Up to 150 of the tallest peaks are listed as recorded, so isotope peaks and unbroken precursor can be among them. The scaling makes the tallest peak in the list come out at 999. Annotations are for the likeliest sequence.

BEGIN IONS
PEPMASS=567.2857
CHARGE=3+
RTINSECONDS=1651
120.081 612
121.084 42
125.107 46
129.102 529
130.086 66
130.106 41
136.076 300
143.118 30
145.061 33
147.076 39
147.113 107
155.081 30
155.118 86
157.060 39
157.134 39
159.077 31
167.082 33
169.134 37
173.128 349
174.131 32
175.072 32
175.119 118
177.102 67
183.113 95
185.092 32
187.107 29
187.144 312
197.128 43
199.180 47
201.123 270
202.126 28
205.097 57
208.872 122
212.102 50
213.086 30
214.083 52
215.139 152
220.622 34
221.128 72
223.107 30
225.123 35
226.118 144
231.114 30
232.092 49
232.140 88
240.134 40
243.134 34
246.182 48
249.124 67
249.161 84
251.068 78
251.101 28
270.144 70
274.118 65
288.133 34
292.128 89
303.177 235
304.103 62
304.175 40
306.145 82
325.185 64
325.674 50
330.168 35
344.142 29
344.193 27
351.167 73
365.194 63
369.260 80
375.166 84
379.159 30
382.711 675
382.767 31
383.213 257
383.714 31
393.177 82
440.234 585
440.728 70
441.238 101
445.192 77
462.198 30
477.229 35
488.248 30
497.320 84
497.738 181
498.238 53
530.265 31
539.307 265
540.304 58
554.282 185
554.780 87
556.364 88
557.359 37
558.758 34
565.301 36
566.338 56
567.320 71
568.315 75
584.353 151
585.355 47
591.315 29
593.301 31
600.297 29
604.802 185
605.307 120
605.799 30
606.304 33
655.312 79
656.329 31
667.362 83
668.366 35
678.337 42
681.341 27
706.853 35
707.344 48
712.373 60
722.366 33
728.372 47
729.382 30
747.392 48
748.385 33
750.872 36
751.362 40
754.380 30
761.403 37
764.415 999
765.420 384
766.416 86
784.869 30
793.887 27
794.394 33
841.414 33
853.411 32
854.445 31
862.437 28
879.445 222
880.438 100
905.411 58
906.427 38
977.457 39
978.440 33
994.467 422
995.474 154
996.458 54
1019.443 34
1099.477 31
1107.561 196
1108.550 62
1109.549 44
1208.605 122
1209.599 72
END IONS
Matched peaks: 120.081 -> imm(F), 121.084 -> imm(F)+i, 145.061 -> int(SG), 147.076 -> int(SS-CO), 157.060 -> int(SS-H2O), 173.128 -> a2, 174.131 -> a2+i, 175.072 -> int(SS), 175.119 -> y1, 177.102 -> int(GF-CO), 183.113 -> b2-H2O, 185.092 -> int(DP-CO), 187.144 -> int(TL-CO), 197.128 -> int(TL-H2O), 201.123 -> b2, 202.126 -> b2+i, 205.097 -> int(GF), 213.086 -> int(DP), 214.083 -> int(SSG-H2O), 215.139 -> int(TL), 220.622 -> y4^2, 221.128 -> int(FT-CO), 226.118 -> int(PQ), 231.114 -> int(FT-H2O), 232.092 -> int(SSG), 232.140 -> y2, 249.124 -> int(FT), 270.144 -> b3-H2O, 274.118 -> int(SGF-H2O), 288.133 -> int(GFT-H2O), 292.128 -> int(SGF), 303.177 -> y3, 306.145 -> int(GFT), 325.185 -> int(PQV), 325.674 -> y6-NH3^2, 330.168 -> int(TLD), 344.142 -> int(LDD), 365.194 -> int(QVH), 379.159 -> int(SSGF), 382.711 -> y7^2, 383.213 -> y7^2+i, 383.714 -> y7^2+2i, 393.177 -> int(SGFT), 440.234 -> y4, 441.238 -> y4+i, 445.192 -> int(TLDD), 497.738 -> y9^2, 498.238 -> y9^2+i, 539.307 -> y5, 554.282 -> y10^2, 554.780 -> y10^2+i, 565.301 -> a6, 593.301 -> b6, 604.802 -> y11^2, 605.307 -> y11^2+i, 667.362 -> y6, 668.366 -> y6+i, 678.337 -> y12^2, 706.853 -> y13^2, 747.392 -> y7-NH3, 764.415 -> y7, 765.420 -> y7+i, 784.869 -> y15-H2O^2, 793.887 -> y15^2, 794.394 -> y15^2+i, 879.445 -> y8, 977.457 -> y9-NH3, 994.467 -> y9, 995.474 -> y9+i, 1107.561 -> y10, 1208.605 -> y11, 1209.599 -> y11+i
Rank 1: LSSGFTLDDPQVHAGR, 99%
Mods: none
Elemental formula: C73H114N22O25
Bonds covered: 15 of 15
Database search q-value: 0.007
Observed mass: 1698.835 Da
Order not fixed by the main ion series: none

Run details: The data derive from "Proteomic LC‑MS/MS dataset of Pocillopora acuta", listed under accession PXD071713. organism=Pocillopora acuta. The protein sample was treated with trypsin for digestion. Data were collected with HCD fragmentation on Q Exactive HF.